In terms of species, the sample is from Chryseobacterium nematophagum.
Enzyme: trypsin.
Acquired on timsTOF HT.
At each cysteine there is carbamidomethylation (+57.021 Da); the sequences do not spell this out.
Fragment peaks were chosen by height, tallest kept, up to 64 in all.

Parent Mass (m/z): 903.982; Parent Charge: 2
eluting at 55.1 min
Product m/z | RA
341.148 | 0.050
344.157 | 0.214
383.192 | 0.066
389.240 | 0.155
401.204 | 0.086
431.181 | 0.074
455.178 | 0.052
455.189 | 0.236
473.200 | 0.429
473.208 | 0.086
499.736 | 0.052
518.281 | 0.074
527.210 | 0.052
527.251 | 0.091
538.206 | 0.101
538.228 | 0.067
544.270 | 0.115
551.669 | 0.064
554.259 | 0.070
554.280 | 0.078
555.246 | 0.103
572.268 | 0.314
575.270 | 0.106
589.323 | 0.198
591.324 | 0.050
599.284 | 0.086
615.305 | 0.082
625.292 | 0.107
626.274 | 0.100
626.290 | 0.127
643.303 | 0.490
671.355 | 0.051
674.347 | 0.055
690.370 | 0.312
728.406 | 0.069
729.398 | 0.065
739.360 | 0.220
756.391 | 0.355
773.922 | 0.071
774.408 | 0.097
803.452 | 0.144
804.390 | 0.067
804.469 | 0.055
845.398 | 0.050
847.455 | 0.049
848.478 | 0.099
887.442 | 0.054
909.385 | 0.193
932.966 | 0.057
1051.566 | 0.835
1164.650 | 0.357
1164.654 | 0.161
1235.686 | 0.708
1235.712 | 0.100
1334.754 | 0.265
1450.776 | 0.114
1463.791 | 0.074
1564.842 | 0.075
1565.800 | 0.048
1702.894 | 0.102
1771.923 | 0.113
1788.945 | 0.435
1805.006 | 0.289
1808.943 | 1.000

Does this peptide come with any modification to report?
No reportable modification.

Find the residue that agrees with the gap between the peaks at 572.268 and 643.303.
Observed 71.035, residue mass 71.037, matched to alanine (A).

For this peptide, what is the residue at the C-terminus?
Residue: lysine (K).

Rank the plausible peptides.
  NQTEVALFTLTAEEIK (prob. 99%)

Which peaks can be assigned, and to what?
b3 344.157; y3 389.240; int TEVA 401.204; b4-H2O 455.189; b4 473.200; y4 518.281; a5 544.270; b5-H2O 554.259; b5-NH3 555.246; b5 572.268; y5 589.323; b6-H2O 625.292; b6-NH3 626.274; b6 643.303; y6 690.370; b7-NH3 739.360; b7 756.391; y14-H2O²⁺ 773.922; y14-NH3²⁺ 774.408; y7 803.452; y9 1051.566; y10 1164.650; y11 1235.686; y12 1334.754; y13 1463.791; y14 1564.842

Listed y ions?
y3, y4, y5, y6, y7, y9, y10, y11, y12, y13 and y14.

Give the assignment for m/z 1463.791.
m/z: 1463.791 | Ion: y13 | Description: the last 13 residues (EVALFTLTAEEIK), charge 1+